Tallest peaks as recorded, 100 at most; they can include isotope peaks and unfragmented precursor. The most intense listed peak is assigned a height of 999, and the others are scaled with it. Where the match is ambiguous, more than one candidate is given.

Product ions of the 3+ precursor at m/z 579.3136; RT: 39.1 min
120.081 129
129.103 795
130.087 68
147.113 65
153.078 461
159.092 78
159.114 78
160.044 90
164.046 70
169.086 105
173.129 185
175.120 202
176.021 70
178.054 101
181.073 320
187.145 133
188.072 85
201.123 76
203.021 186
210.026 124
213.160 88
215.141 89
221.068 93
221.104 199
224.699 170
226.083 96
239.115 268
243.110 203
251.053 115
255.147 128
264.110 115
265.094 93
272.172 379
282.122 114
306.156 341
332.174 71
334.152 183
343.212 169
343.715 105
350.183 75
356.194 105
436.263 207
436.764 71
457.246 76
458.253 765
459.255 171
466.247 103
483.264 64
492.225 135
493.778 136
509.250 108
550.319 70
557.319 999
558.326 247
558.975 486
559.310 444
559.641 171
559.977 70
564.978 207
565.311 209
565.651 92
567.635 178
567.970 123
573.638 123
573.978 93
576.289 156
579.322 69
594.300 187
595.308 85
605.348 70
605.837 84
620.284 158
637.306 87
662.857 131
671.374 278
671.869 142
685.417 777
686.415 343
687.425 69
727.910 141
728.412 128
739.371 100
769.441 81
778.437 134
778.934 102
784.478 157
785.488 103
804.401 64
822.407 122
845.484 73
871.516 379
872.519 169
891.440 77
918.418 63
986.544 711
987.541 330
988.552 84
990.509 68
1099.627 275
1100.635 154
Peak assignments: 175.12 y1 +R | 272.17 y2 +P | 458.25 y3 +W | 557.32 y4 +V | 685.42 y5 +K | 343.21 y5^2 | 784.48 y6 +V | 871.52 y7 +S | 436.26 y7^2 | 986.54 y8 +D | 493.78 y8^2 | 1099.63 y9 +I | 550.32 y9^2 | 671.37 y11^2 +NQ | 727.91 y12^2 +L | 778.44 y13^2 +T | 181.07 b1 +[Carbamyl]-H | 282.12 b2 +T | 509.25 b4 +LN | 637.31 b5 +Q | 255.15 y2-17 | 605.35 y10-18^2 | 605.84 y10-17^2 | 662.86 y11-17^2 | 769.44 y13-18^2 | 264.11 b2-18 | 492.23 b4-17 | 620.28 b5-17 | 153.08 a1 | 573.64 precursor-17^3 | 187.15 int TL-28 | 215.14 int TL | 243.11 int NQ | 356.19 int LNQ | 159.09 imm(W) | 343.72 y5^2 M+1 | 436.76 y7^2 M+1 | 459.26 y3 M+1 | 558.33 y4 M+1 | 573.98 precursor-17^3 M+1 | 686.42 y5 M+1 | 687.43 y5 M+2 | 728.41 y12^2 M+1 | 778.93 y13^2 M+1 | 785.49 y6 M+1 | 872.52 y7 M+1 | 987.54 y8 M+1 | 988.55 y8 M+2 | 1100.64 y9 M+1
Best hit: [Carbamyl]-HTLNQIDSVKVWPR (high, 90%)
Modified residues: carbamylation on the N-terminus
Chemical formula: C77H122N24O22
Calculated monoisotopic mass: 1734.9166 Da
Error: +1.4 ppm
Matched intensity: 59%
Cleavages seen: 13 of 13
Taxon: Bos taurus
Observed mass: 1734.919 Da
Order taken from the database: none

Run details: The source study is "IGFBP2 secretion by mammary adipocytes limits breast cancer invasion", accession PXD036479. The sample material stems from Homo sapiens. The study asks how IGFBP2 secreted by breast adipocytes limits breast cancer invasion. To find IGFBP2 binding partners, MDA-MB-231 cells were incubated with fibroblast-conditioned medium containing IGFBP2-Clover or recombinant GFP as control, and the medium was cross-linked and GFP-trap immunoprecipitated for label-free proteomics. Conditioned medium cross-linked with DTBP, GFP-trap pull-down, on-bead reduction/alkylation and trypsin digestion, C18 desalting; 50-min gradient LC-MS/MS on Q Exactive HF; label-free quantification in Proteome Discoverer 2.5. Recorded for this sample: material: conditioned medium; extract: GFP-trap immunoprecipitation after DTBP cross-linking. Digestion was done with trypsin. Data were collected with HCD fragmentation on Q Exactive HF.